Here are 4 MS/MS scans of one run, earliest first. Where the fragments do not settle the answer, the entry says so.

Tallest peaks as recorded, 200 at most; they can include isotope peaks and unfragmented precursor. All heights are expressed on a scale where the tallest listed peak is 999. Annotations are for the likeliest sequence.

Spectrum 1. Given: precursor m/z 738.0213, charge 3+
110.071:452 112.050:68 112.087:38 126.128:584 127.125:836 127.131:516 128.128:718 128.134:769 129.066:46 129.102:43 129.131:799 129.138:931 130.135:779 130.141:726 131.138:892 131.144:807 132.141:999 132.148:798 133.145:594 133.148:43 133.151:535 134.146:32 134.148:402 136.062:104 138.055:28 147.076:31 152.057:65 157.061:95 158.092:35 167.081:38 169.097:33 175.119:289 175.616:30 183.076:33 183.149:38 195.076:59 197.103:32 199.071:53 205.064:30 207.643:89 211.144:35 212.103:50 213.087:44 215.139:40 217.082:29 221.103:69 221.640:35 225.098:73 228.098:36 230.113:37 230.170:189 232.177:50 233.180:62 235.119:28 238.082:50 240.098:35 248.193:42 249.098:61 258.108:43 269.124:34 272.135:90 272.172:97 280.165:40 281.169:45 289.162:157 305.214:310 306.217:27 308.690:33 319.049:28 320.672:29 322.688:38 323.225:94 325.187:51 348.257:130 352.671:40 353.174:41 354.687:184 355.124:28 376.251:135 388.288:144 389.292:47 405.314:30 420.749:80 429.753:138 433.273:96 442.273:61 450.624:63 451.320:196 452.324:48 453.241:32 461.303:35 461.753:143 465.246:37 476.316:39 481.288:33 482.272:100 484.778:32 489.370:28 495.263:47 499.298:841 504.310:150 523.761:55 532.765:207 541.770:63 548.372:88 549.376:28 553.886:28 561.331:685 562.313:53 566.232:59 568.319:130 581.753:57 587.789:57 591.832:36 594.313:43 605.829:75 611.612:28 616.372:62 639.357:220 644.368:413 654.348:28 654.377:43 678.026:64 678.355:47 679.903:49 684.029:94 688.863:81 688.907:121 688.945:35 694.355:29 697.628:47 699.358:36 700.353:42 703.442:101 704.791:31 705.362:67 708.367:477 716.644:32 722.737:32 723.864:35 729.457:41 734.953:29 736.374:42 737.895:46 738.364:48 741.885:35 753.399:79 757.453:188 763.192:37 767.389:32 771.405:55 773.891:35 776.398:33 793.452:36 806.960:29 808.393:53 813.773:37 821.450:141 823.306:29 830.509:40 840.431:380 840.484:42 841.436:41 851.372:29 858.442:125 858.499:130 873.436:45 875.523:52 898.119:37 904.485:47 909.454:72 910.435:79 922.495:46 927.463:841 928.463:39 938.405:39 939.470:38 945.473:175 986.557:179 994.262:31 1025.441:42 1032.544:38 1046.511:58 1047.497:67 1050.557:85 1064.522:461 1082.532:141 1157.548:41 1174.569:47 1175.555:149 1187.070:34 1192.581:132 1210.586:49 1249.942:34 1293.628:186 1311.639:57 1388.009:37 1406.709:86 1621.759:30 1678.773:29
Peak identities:
y(1) +R 175.119
y(2) +N 289.162
y(4) +PI 499.298
y(7) +NAS(ph) 851.372
y(8) +S 938.405
y(9) +S 1025.441
y(10)^2+ +H 581.753
b(1) +(tmtpro)-A 376.251
b(2) +G 433.273
b(3) +A 504.310
b(4) +G 561.331
b(5) +M(ox) 708.367
b(6) +I 821.450
b(7) +T 922.495
b(8) +Q 1050.557
b(9)^2+ +H 594.313
b(13)^2+ 773.891
y(1)-NH3 158.092
y(2)-NH3 272.135
y(4)-H2O 481.288
y(4)-NH3 482.272
y(5)-H3PO4 568.319
y(6)-H3PO4 639.357
y(7)-H3PO4 753.399
y(8)-H3PO4 840.431
y(9)-H3PO4 927.463
y(10)-H3PO4 1064.522
y(10)-H3PO4^2+ 532.765
y(11)-H3PO4 1192.581
y(12)-H3PO4 1293.628
y(13)-H3PO4 1406.709
b(5)-CH4SO 644.368
b(6)-CH4SO 757.453
b(7)-CH4SO 858.499
b(7)-H2O 904.485
b(8)-CH4SO 986.557
b(8)-H2O 1032.544
b(14)-H3PO4^2+ 808.393
a(1) 348.257
a(3) 476.316
a(6) 793.452
prec-H3PO4^3+ 705.362
int GA 129.066
int PI-CO 183.149
int HS-CO 197.103
int GM(ox) 205.064
int PI 211.144
int TQ-H2O 212.103
int IT 215.139
int HS 225.098
int TQ 230.113
int PIN 325.187
immonium H 110.071
immonium R-NH3 112.087
cleaved tag 305.214
tag reporter 126.128
tag reporter 127.125
tag reporter 127.131
tag reporter 128.128
tag reporter 128.134
tag reporter 129.131
tag reporter 129.138
tag reporter 130.135
tag reporter 130.141
tag reporter 131.138
tag reporter 131.144
tag reporter 132.141
tag reporter 132.148
tag reporter 133.145
tag reporter 133.148
tag reporter 133.151
tag reporter 134.146
tag reporter 134.148
cleaved tag M+1 306.217
y(8)-H3PO4 M+1 841.436
y(9)-H3PO4 M+1 928.463
Assignment: (tmtpro)-AGAGM(ox)ITQHSSNAS(ph)PINR (prob. 0.98)

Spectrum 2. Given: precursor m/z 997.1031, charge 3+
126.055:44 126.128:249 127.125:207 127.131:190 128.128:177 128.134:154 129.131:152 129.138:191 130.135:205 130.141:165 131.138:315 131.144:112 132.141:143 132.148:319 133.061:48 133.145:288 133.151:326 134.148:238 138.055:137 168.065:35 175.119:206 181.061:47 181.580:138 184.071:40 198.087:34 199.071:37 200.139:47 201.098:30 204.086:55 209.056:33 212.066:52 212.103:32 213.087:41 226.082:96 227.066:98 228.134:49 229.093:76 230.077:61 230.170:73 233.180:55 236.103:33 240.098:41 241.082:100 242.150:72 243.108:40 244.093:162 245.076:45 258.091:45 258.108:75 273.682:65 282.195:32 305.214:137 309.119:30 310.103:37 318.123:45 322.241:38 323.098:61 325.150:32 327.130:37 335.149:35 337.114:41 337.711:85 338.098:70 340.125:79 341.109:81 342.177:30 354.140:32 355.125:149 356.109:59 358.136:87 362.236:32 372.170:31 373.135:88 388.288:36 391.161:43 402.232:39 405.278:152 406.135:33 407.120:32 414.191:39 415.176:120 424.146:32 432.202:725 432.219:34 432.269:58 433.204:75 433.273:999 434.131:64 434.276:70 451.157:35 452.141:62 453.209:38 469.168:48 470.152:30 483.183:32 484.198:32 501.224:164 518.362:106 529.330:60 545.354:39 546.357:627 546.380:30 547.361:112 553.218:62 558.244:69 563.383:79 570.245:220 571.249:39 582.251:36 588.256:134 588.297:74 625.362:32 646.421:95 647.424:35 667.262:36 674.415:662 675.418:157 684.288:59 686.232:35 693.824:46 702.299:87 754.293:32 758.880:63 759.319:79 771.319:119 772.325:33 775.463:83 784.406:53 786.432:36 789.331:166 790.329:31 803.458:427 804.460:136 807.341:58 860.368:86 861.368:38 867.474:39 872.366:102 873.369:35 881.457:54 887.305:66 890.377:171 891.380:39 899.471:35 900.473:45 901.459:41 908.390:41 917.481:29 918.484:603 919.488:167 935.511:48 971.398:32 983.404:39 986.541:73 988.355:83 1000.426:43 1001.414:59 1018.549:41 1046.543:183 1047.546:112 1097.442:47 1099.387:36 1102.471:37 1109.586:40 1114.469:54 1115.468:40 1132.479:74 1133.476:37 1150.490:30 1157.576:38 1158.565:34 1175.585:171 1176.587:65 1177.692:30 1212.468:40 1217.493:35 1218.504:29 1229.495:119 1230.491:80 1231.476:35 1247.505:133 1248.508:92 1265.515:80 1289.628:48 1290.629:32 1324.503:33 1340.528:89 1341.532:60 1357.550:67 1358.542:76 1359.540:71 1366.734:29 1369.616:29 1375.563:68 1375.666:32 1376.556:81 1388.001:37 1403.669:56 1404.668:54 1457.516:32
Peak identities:
y(1) +R 175.119
y(2) +C(cam) 335.149
y(3) +P 432.202
y(5) +SS(ph) 686.232
y(7) +SN 887.305
y(8) +T 988.355
b(1) +(tmtpro)-Q 433.273
b(2) +L 546.357
b(3) +Q 674.415
b(4) +E 803.458
b(5) +D 918.484
b(6) +Q 1046.543
b(7) +E 1175.585
b(8) +N 1289.628
b(9) +N 1403.669
y(2)-NH3 318.123
y(3)-H2O 414.191
y(3)-NH3 415.176
y(4)-H3PO4 501.224
y(5)-H3PO4 588.256
y(6)-H3PO4 702.299
y(7)-H3PO4 789.331
y(8)-H3PO4 890.377
y(9)-NH3 1099.387
y(10)-H3PO4 1132.479
y(11)-H3PO4 1247.505
y(12)-H3PO4 1375.563
b(2)-NH3 529.330
b(4)-NH3 786.432
b(5)-H2O 900.473
b(5)-NH3 901.459
b(7)-H2O 1157.576
a(1) 405.278
a(2) 518.362
a(3) 646.421
a(4) 775.463
a(6) 1018.549
int NL-CO 200.139
int NN-CO 201.098
int ED-H2O 227.066
int NL 228.134
int NN 229.093
int DN 230.077
int QE-H2O 240.098
int LQ 242.150
int NQ 243.108
int DQ 244.093
int ED 245.076
int PC(cam) 258.091
int QE 258.108
int ENN-H2O 340.125
int NNL 342.177
int QED-H2O 355.125
int ENN 358.136
int QED 373.135
cleaved tag 305.214
tag reporter 126.128
tag reporter 127.125
tag reporter 127.131
tag reporter 128.128
tag reporter 128.134
tag reporter 129.131
tag reporter 129.138
tag reporter 130.135
tag reporter 130.141
tag reporter 131.138
tag reporter 131.144
tag reporter 132.141
tag reporter 132.148
tag reporter 133.145
tag reporter 133.151
tag reporter 134.148
y(3) M+1 433.204
b(1) M+1 434.276
b(2) M+1 547.361
a(3) M+1 647.424
b(3) M+1 675.418
y(7)-H3PO4 M+1 790.329
b(4) M+1 804.460
y(8)-H3PO4 M+1 891.380
b(5) M+1 919.488
b(6) M+1 1047.546
y(10)-H3PO4 M+1 1133.476
b(7) M+1 1176.587
y(11)-H3PO4 M+1 1248.508
b(8) M+1 1290.629
y(12)-H3PO4 M+1 1376.556
b(9) M+1 1404.668
Assignment: (tmtpro)-QLQEDQENNLQDNQTSNSS(ph)PC(cam)R (prob. 0.95)

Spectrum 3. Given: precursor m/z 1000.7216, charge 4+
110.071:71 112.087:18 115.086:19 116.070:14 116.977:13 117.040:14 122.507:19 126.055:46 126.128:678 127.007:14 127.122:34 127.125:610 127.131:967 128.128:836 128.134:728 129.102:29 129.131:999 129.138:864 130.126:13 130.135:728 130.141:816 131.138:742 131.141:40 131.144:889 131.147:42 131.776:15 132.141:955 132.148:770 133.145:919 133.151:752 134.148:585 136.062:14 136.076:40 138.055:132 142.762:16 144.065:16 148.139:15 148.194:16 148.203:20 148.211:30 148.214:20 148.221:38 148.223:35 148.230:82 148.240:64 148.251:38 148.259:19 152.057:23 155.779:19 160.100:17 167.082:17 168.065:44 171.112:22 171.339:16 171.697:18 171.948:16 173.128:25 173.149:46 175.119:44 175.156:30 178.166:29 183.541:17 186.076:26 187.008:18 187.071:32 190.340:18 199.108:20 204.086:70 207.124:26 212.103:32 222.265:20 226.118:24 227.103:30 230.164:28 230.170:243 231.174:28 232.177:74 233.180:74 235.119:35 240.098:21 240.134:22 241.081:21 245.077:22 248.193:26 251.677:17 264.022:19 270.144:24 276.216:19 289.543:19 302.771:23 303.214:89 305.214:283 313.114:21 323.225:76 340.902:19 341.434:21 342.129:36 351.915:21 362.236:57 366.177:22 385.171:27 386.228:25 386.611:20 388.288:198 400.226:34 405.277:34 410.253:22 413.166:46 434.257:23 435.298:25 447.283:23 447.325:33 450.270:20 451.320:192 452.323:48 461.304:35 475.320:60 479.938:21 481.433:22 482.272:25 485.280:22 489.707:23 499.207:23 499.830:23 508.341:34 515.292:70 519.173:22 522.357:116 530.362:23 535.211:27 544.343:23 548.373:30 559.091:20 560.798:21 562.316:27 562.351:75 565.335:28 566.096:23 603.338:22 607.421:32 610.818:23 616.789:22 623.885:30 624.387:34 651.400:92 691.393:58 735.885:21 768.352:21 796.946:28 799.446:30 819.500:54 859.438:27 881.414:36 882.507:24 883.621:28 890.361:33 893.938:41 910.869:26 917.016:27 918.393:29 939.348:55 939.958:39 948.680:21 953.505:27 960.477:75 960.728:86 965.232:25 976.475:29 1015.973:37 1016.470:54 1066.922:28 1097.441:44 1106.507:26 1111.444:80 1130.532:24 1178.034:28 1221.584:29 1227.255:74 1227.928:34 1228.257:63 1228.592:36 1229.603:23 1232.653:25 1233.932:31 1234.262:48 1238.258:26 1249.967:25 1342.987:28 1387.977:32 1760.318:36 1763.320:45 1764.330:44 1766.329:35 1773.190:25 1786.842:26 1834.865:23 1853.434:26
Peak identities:
y(1) +K(tmtpro) 451.320
y(2) +A 522.357
y(3) +E 651.400
y(5)^2+ +YK(tmtpro) 623.885
b(1) +(tmtpro)-G 362.236
b(2) +L 475.320
b(7)^2+ 482.272
a(2) 447.325
immonium R-NH3 112.087
immonium Y 136.076
cleaved tag 305.214
tag reporter 126.128
tag reporter 127.122
tag reporter 127.125
tag reporter 127.131
tag reporter 128.128
tag reporter 128.134
tag reporter 129.131
tag reporter 129.138
tag reporter 130.135
tag reporter 130.141
tag reporter 131.138
tag reporter 131.141
tag reporter 131.144
tag reporter 131.147
tag reporter 132.141
tag reporter 132.148
tag reporter 133.145
tag reporter 133.151
tag reporter 134.148
y(1) M+1 452.323
y(5)^2+ M+1 624.387
Assignment: (tmtpro)-GLM(ox)AGGRPEGQY(ph)SEDEDTDTDEYK(tmtpro)EAK(tmtpro) (prob. 0.30); else (tmtpro)-GLM(ox)AGGRPEGQYSEDEDTDT(ph)DEYK(tmtpro)EAK(tmtpro) (prob. 0.20); else (tmtpro)-GLM(ox)AGGRPEGQYS(ph)EDEDTDTDEYK(tmtpro)EAK(tmtpro) (prob. 0.15); else (tmtpro)-GLM(ox)AGGRPEGQYSEDEDT(ph)DTDEYK(tmtpro)EAK(tmtpro) (prob. 0.15)
The doubt is over which residue is modified.

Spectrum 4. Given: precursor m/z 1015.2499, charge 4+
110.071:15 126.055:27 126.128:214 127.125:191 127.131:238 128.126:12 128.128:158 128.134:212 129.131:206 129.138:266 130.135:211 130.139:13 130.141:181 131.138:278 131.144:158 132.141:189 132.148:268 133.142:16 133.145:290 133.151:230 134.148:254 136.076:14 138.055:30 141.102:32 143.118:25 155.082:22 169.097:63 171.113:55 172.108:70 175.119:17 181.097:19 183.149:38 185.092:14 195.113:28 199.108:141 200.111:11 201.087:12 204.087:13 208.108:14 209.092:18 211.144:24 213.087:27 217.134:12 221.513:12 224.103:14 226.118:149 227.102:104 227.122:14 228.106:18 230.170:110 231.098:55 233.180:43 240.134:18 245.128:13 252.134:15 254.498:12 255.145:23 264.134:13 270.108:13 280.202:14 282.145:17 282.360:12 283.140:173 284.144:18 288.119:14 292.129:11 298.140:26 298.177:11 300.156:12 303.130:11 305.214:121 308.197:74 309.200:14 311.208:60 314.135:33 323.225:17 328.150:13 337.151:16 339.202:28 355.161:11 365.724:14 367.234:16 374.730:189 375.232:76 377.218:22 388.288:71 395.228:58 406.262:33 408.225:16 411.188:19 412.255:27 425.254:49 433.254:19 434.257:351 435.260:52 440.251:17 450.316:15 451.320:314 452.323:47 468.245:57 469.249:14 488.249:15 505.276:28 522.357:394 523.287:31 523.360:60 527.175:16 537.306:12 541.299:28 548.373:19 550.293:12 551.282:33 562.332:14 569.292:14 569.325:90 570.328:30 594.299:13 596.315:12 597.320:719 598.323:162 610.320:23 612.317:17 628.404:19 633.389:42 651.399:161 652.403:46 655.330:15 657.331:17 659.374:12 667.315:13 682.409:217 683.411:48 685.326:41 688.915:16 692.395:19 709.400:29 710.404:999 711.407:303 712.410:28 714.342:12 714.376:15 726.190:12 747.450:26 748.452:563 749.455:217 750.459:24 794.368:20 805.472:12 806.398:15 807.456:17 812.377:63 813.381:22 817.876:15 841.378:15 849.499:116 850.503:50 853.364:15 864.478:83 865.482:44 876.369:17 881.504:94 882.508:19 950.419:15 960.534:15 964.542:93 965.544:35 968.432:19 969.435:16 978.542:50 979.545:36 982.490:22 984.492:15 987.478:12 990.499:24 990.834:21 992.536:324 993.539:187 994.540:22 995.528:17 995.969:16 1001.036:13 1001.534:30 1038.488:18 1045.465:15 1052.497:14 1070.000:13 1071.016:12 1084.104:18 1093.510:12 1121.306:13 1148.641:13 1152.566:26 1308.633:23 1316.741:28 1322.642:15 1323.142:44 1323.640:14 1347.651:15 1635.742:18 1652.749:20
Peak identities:
y(1) +K(tmtpro) 451.320
y(2) +A 522.357
y(3) +E 651.399
y(4) +P 748.452
y(4)^2+ 374.730
y(5) +T 849.499
y(5)^2+ 425.254
y(6) +E 978.542
y(8) +GL 1148.641
y(10) +PA 1316.741
y(16)^2+ 1001.036
b(1) +(tmtpro)-E 434.257
b(2) +Y 597.320
b(3) +I 710.404
b(4) +P 807.456
b(5) +G 864.478
b(6) +Q 992.536
y(3)-H2O 633.389
y(4)-H2O^2+ 365.724
y(6)-H2O 960.534
y(7)-H2O^2+ 537.306
b(3)-H2O 692.395
b(22)-H3PO4^2+ 1322.642
a(1) 406.262
a(2) 569.325
a(3) 682.409
a(6) 964.542
int PA-CO 141.102
int GL-CO 143.118
int PG 155.082
int PA 169.097
int GL 171.113
int PT-H2O 181.097
int IP-CO 183.149
int PP 195.113
int PT 199.108
int EA 201.087
int EP-H2O 209.092
int IP 211.144
int ET-H2O 213.087
int QP 226.118
int EP 227.102
int ET 231.098
int GLE-H2O 282.145
int PGQ 283.140
int EPA 298.140
int PLS 298.177
int GLE 300.156
int SQS 303.130
int PPL 308.197
int SEP 314.135
int ETP 328.150
int PAGL 339.202
int EPAG 355.161
int PPLS 395.228
int PAGLE 468.245
int PTRN 469.249
int PPLSQ 523.287
int PAGLET 569.292
int PPLSQS 610.320
int PTRNSE 685.326
immonium Y 136.076
cleaved tag 305.214
tag reporter 126.128
tag reporter 127.125
tag reporter 127.131
tag reporter 128.126
tag reporter 128.128
tag reporter 128.134
tag reporter 129.131
tag reporter 129.138
tag reporter 130.135
tag reporter 130.139
tag reporter 130.141
tag reporter 131.138
tag reporter 131.144
tag reporter 132.141
tag reporter 132.148
tag reporter 133.142
tag reporter 133.145
tag reporter 133.151
tag reporter 134.148
int PT M+1 200.111
int QP M+1 227.122
int EP M+1 228.106
int PGQ M+1 284.144
int PPL M+1 309.200
y(4)^2+ M+1 375.232
b(1) M+1 435.260
y(1) M+1 452.323
y(2) M+1 523.360
a(2) M+1 570.328
b(2) M+1 598.323
y(3) M+1 652.403
a(3) M+1 683.411
b(3) M+1 711.407
b(3) M+2 712.410
y(4) M+1 749.455
y(4) M+2 750.459
y(5) M+1 850.503
b(5) M+1 865.482
a(6) M+1 965.544
y(6) M+1 979.545
b(6) M+1 993.539
b(6) M+2 994.540
y(16)^2+ M+1 1001.534
b(22)-H3PO4^2+ M+1 1323.142
b(22)-H3PO4^2+ M+2 1323.640
Assignment: (tmtpro)-EYIPGQPPLSQSSDSS(ph)PTRNSEPAGLETPEAK(tmtpro) (prob. 0.35); else (tmtpro)-EYIPGQPPLS(ph)QSSDSSPTRNSEPAGLETPEAK(tmtpro) (prob. 0.10); else (tmtpro)-EYIPGQPPLSQSS(ph)DSSPTRNSEPAGLETPEAK(tmtpro) (prob. 0.10); else (tmtpro)-EYIPGQPPLSQSSDS(ph)SPTRNSEPAGLETPEAK(tmtpro) (prob. 0.10)
The doubt is over which residue is modified.

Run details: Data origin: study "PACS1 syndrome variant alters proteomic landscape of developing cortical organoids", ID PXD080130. Sample from Homo sapiens. The proteins were cleaved with trypsin. Instrument: Orbitrap Fusion Lumos, HCD.